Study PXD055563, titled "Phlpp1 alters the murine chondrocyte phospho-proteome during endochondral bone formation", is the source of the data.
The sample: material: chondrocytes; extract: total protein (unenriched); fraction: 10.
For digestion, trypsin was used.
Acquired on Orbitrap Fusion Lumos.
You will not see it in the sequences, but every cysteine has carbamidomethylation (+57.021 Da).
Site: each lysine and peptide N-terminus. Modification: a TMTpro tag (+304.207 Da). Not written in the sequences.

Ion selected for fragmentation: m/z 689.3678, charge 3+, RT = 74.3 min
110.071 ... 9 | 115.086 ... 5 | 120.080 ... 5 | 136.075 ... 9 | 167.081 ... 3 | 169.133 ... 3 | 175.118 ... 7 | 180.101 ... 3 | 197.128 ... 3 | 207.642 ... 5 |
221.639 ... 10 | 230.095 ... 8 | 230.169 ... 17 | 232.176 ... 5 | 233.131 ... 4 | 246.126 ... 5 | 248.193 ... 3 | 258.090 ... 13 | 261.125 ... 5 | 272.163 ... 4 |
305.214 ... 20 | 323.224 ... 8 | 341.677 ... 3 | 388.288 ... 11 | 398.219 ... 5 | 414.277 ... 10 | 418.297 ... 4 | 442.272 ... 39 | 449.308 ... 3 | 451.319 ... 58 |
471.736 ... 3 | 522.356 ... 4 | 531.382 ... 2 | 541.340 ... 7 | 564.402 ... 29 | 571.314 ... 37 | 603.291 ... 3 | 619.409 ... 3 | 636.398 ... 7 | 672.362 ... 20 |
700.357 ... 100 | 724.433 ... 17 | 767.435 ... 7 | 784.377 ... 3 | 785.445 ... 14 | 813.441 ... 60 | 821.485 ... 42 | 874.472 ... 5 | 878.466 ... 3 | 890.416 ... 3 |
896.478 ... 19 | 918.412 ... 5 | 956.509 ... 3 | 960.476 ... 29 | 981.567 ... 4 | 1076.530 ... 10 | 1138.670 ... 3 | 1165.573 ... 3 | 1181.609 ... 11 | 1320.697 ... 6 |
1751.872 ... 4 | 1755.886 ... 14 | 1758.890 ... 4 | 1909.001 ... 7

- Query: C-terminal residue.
  Lysine, K.

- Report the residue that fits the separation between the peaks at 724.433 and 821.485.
  The gap amounts to 97.052; the matching residue is proline (P) at residue mass 97.053.

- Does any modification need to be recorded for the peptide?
  Yes, this peptide carries oxidation on M5.

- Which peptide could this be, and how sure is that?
  HEELM[Oxidation]LGDPCLK [high]

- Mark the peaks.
  451.319 -> y1, 564.402 -> y2, 724.433 -> y3, 821.485 -> y4, 442.272 -> b1, 221.639 -> b1^2, 571.314 -> b2, 700.357 -> b3, 813.441 -> b4, 960.476 -> b5, 341.677 -> b3-H2O^2, 398.219 -> b4-H2O^2, 896.478 -> b5-CH4SO, 471.736 -> b5-H2O^2, 1181.609 -> b8-CH4SO, 414.277 -> a1, 672.362 -> a3, 785.445 -> a4, 230.095 -> int(PC-CO), 233.131 -> int(LM[Oxidation]-CO), 258.090 -> int(PC), 261.125 -> int(LM[Oxidation]), 110.071 -> imm H, 305.214 -> intact tag

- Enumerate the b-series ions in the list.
  b1, b2, b3, b4 and b5.

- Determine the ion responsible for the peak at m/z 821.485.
  The peak at m/z 821.485 is assigned to y4, which represents the last 4 residues (PCLK), charge 1+.

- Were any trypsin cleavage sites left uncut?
  None were missed.

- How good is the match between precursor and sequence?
  The mass error is -0.9 ppm, as the calculated m/z is 689.3684.